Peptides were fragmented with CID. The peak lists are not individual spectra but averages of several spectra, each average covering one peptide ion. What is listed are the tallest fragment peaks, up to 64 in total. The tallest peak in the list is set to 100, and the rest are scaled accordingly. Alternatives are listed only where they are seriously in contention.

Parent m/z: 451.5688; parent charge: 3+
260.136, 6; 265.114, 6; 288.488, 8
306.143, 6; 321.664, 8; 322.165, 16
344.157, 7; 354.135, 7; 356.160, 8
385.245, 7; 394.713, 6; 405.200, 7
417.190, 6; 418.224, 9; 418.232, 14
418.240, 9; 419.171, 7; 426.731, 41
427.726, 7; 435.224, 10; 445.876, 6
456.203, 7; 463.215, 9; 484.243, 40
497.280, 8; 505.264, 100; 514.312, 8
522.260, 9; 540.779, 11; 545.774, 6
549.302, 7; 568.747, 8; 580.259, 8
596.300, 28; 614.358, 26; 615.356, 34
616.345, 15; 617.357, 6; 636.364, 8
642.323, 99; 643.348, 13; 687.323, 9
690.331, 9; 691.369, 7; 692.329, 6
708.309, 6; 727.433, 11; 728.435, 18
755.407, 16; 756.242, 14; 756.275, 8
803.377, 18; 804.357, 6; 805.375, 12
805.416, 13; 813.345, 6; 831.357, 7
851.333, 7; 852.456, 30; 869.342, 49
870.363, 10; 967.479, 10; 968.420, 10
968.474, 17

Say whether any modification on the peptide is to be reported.
No reportable modification.

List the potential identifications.
SGQLDPLHSAATR
ID confidence: 99%

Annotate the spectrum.
321.664 [y6^2+]; 418.232 [y4]; 426.731 [y8^2+]; 435.224 [int. PLHS]; 463.215 [int. DPLH]; 484.243 [y9^2+]; 505.264 [y5]; 540.779 [y10^2+]; 580.259 [b6-18]; 596.300 [y11-17^2+]; 642.323 [y6]; 755.407 [y7]; 852.456 [y8]; 967.479 [y9]